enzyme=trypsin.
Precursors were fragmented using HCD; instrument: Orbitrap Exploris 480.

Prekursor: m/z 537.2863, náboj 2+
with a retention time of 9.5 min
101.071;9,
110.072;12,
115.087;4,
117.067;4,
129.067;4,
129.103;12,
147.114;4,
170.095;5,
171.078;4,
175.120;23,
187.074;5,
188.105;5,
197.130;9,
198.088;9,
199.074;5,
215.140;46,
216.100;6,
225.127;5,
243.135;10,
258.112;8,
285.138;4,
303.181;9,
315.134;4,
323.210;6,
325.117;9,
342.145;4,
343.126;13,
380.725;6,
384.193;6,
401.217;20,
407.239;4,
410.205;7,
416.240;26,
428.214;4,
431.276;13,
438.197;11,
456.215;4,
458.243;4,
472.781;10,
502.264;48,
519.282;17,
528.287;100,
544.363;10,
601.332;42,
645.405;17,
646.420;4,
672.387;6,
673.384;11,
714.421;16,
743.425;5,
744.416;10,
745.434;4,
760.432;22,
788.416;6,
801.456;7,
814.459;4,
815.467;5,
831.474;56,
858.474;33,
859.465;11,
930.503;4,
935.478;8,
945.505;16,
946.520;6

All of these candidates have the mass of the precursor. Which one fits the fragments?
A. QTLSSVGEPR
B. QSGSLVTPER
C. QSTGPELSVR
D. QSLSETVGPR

B
Matched ions (b and y): 4 for A, 9 for B, 4 for C and 4 for D.

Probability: 0.99
Matched peaks:
* 101.071 = a1
* 175.120 = y1
* 188.105 = a2
* 198.088 = b2-H2O
* 199.074 = b2-NH3
* 216.100 = b2
* 342.145 = b4-H2O
* 343.126 = b4-NH3
* 384.193 = y3-NH3
* 401.217 = y3
* 456.215 = b5-NH3
* 502.264 = y4
* 528.287 = prec-H2O++
* 601.332 = y5
* 714.421 = y6
* 801.456 = y7
* 858.474 = y8
* 945.505 = y9
Likely also present: EIADTLKQR [z=2] - b2 243.135, y2 303.181, y3 431.276, y4 544.363, y5 645.405, y6 760.432, y7 831.474